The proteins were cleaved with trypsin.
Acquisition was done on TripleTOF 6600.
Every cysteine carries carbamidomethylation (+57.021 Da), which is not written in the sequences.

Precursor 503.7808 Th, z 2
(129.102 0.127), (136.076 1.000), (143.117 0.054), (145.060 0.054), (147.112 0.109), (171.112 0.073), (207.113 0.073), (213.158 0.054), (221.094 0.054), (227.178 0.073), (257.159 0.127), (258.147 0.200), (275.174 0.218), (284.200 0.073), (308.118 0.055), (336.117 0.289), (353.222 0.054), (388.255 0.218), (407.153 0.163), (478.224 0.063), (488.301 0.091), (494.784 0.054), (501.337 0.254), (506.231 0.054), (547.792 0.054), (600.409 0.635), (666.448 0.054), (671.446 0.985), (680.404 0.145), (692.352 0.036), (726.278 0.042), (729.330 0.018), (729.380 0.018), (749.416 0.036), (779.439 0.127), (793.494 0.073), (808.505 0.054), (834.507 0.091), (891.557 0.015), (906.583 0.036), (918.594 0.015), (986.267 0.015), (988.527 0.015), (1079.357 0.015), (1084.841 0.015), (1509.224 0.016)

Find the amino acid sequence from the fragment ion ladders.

From precursor m/z 503.7808 and charge 2+, the neutral mass comes to 1005.547 Da.

y series, read from the C-terminus, starting from water plus a proton (19.018):
y1 147.112: +128.094 = K
y2 275.174: +128.062 = Q
y3 388.255: +113.081 = L/I
y4 501.337: +113.082 = L/I
y5 600.409: +99.072 = V
y6 671.446: +71.037 = A
y7 834.507: +163.061 = Y
Spacing between the final y ion and MH+: 172.05 = a gap (could be D + G, in either order)

With a proton (1.007) as the starting point, the b ladder from the N-terminus reads:
b? 336.117: +335.110 = an unassigned stretch
b? 407.153: +71.036 = A
b? 506.231: +99.078 = V

What the steps support is <172.05>YAVLLQK; they leave the rest open. Read L as L or I.

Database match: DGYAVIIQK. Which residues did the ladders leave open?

172.05 Da is DG, whose residues add up to 172.048.
Its calculated mass is 1005.549 Da, and the precursor gives 1005.547.

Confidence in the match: secure, 99%
Labelled peaks: 136.076 [imm Y] | 671.446 [y6] | 600.409 [y5] | 336.117 [b3] | 501.337 [y4] | 275.174 [y2] | 388.255 [y3] | 258.147 [y2-NH3] | 407.153 [b4] | 129.102 [y1-H2O] | 257.159 [y2-H2O] | 147.112 [y1] | 834.507 [y7] | 171.112 [int. AV] | 308.118 [a3] | 143.117 [int. AV-CO] | 145.060 [a2] | 213.158 [int. VI] | 221.094 [int. GY] | 494.784 [precursor-H2O++] | 506.231 [b5]